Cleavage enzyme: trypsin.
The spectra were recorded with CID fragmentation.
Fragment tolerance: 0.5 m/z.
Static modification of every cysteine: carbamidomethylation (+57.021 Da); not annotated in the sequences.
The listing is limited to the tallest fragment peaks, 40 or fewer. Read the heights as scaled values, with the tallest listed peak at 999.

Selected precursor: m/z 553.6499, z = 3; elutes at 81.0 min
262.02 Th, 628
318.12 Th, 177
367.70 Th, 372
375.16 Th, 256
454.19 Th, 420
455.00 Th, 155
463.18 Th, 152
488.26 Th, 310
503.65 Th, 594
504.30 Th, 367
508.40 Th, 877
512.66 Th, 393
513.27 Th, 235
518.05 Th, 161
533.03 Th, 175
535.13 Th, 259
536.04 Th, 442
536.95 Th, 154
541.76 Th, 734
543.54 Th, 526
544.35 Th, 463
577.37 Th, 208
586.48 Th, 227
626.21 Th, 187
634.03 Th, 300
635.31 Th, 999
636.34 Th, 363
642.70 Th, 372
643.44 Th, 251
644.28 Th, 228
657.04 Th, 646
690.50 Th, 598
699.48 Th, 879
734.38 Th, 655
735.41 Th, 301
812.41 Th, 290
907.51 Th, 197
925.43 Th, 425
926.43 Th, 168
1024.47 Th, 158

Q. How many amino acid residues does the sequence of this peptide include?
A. Peptide length = 16 residues.

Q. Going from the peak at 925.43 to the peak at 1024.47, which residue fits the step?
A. The gap equals 99.04 and corresponds to valine (V), which has a residue mass of 99.07.

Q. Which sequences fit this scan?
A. SGTTPLSPAIVFILDK
Est. probability: 99%

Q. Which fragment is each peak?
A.
y2 262.02
y5^2+ 318.12
y6^2+ 367.70
y3 375.16
b10-18^2+ 454.19
b10^2+ 463.18
y4 488.26
y9^2+ 508.40
b11^2+ 512.66
b12-18^2+ 577.37
b12^2+ 586.48
b7-18 626.21
b13-18^2+ 634.03
y5 635.31
y5 M+1 636.34
b13^2+ 642.70
y12^2+ 657.04
b14-18^2+ 690.50
b14^2+ 699.48
y6 734.38
y6 M+1 735.41
b9 812.41
b10-18 907.51
b10 925.43
b10 M+1 926.43
b11 1024.47

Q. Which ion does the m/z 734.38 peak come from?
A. The peak at m/z 734.38 belongs to y6, i.e. the last 6 residues (VFILDK), charge 1+.

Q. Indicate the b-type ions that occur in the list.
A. b9, b10, b11, b12, b13 and b14.

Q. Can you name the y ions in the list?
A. y2, y3, y4, y5, y6, y9 and y12.

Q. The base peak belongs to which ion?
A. m/z 635.31 corresponds to y5, i.e. the last 5 residues (FILDK), charge 1+.